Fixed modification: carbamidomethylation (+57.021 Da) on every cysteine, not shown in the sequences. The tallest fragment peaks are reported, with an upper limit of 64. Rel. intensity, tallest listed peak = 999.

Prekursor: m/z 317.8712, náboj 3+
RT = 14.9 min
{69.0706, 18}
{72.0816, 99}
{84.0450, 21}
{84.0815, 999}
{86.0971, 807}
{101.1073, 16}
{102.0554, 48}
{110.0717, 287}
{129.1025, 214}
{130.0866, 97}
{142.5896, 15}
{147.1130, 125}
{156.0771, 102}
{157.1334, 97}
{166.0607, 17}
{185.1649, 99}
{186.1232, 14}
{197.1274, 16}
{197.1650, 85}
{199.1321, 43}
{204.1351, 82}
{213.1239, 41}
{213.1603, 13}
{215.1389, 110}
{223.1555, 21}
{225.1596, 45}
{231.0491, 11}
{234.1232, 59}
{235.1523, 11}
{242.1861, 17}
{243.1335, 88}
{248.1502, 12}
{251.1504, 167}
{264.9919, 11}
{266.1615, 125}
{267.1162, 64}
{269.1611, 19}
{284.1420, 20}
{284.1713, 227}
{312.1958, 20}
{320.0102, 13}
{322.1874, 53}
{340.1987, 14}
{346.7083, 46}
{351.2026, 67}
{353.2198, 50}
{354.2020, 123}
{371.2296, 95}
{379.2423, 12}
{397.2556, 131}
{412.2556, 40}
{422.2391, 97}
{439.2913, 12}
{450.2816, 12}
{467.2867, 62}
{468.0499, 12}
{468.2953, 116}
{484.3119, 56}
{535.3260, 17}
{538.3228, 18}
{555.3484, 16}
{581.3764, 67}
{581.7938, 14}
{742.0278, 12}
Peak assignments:
  147.1130 y1
  284.1713 y2
  142.5896 y2++
  397.2556 y3
  199.1321 y3++
  468.2953 y4
  581.3764 y5
  412.2556 y7++
  242.1861 b2
  371.2296 b3
  484.3119 b4
  555.3484 b5
  129.1025 y1-H2O
  130.0866 y1-NH3
  266.1615 y2-H2O
  379.2423 y3-H2O
  450.2816 y4-H2O
  346.7083 y6-H2O++
  225.1596 b2-NH3
  353.2198 b3-H2O
  354.2020 b3-NH3
  467.2867 b4-NH3
  538.3228 b5-NH3
  101.1073 a1
  312.1958 prec-NH3+++
  215.1389 internal LE-CO
  223.1555 internal LH-CO
  243.1335 internal LE
  251.1504 internal LH
  322.1874 internal ALH
  84.0450 E-H2O immonium
  84.0815 K-NH3 immonium
  86.0971 L/I immonium
  102.0554 E immonium
  110.0717 H immonium
Match: KLELALHK
Confidence in the match: high
Modifications: none; Monoisotopic mass: 950.5913 Da; Error: +0.5 ppm; Bonds covered: 7 of 7; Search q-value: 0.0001; Protein match: Putative biopolymer transport protein ExbB-like 2 (HP_1445, O25986); Position in protein: 44-51; Taxon: Helicobacter pylori; Residues the ladder does not order: none

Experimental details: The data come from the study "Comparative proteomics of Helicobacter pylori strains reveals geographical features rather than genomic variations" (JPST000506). Sample conditions: organism: Helicobacter pylori. The protease here was trypsin.